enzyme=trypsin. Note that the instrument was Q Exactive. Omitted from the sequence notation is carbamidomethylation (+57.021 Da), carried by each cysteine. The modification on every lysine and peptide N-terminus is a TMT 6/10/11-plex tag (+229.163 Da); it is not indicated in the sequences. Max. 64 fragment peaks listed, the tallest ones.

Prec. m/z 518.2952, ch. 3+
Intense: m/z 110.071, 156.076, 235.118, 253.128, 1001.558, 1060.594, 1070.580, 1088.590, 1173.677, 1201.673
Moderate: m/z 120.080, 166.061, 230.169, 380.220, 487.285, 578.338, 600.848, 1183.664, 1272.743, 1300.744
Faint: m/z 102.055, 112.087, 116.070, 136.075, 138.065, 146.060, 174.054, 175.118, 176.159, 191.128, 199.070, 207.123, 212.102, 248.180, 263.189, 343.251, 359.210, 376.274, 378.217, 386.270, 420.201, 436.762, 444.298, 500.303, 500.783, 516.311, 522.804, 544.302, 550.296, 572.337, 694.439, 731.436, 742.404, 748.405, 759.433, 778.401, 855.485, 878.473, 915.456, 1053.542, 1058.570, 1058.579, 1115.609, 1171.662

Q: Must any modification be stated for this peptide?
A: No modification to report.

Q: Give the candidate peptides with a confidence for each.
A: RFPELESLVPH
Match probability: 0.99

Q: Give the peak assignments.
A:
b7: 1088.590
y1: 156.076
y2-H2O: 235.118
y2: 253.128
a8: 1173.677
b8: 1201.673
b6: 1001.558
b7-H2O: 1070.580
Imm-H: 110.071
a7: 1060.594
b4 2+: 380.220
b8-H2O: 1183.664
a9: 1272.743
cleaved tag: 230.169
b9: 1300.744
Imm-F: 120.080
b4-NH3: 742.404
a4: 731.436
b5 2+: 436.762
Imm-E: 102.055
b2-NH3: 516.311
y1-H2O: 138.065
b5-NH3: 855.485
b4: 759.433
Imm-R-NH3: 112.087
b1: 386.270

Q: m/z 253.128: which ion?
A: The ion observed at m/z 253.128 is y2. It represents the last 2 residues (PH), charge 1+.

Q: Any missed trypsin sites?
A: 1 missed: after R1.